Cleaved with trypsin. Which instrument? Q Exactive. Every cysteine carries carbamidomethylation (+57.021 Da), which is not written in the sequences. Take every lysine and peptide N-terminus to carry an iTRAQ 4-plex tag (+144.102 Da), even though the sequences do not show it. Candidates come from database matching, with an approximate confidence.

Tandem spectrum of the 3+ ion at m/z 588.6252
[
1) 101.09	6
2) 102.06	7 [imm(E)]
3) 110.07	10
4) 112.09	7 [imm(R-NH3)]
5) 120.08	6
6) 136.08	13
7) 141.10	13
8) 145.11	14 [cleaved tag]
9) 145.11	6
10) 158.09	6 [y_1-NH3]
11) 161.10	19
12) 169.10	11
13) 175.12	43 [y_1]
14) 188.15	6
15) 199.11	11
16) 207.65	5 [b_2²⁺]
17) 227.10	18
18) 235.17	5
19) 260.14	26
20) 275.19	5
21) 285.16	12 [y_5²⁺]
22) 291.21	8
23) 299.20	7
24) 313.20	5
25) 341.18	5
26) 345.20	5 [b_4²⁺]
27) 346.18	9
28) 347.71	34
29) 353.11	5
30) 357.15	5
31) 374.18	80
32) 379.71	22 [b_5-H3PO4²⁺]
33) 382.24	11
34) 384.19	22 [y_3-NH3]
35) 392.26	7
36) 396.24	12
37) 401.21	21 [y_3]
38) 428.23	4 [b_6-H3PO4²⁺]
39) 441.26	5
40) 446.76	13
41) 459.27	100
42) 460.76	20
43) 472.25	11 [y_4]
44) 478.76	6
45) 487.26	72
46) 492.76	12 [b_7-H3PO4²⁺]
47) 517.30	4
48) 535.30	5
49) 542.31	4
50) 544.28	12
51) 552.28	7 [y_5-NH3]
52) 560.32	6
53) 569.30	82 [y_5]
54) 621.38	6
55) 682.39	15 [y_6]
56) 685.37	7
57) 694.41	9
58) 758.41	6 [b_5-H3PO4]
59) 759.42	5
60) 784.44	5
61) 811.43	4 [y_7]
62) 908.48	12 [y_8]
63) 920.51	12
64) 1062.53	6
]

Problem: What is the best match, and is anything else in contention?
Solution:
  LRM[Oxidation]QS[Phospho]PELPAPER (0.99)

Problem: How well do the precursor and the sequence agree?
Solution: Referenced to the computed m/z of 588.6259, the error is -1.2 ppm.